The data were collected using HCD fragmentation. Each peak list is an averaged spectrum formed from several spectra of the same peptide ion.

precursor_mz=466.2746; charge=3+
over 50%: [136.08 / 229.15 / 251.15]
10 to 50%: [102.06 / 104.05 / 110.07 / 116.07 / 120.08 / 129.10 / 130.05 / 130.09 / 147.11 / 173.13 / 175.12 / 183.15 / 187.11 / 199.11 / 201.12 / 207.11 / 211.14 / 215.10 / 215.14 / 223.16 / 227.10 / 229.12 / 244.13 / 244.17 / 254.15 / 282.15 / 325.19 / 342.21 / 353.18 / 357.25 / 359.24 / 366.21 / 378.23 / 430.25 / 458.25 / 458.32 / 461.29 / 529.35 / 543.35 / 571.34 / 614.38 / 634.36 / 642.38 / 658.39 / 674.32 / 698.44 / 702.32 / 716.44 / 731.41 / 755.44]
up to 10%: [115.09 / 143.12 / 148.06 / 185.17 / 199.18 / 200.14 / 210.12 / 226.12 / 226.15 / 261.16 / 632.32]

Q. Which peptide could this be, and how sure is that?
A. RIGMIAPEAVALR
Match probability: 99%

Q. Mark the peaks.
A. 175.12 -> y1, 359.24 -> y3, 529.35 -> y5, 658.39 -> y6, 755.44 -> y7, 378.23 -> y7^2, 458.25 -> b4, 571.34 -> b5, 642.38 -> b6, 543.35 -> a5, 614.38 -> a6, 102.06 -> immonium E, 104.05 -> immonium M

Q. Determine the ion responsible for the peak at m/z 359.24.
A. At m/z 359.24: y3, corresponding to the last 3 residues (ALR), charge 1+.

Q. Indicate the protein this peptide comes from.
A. Polyamine export protein (paeA, P0AE45), residues 123 to 135.

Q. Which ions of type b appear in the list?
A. b4, b5 and b6.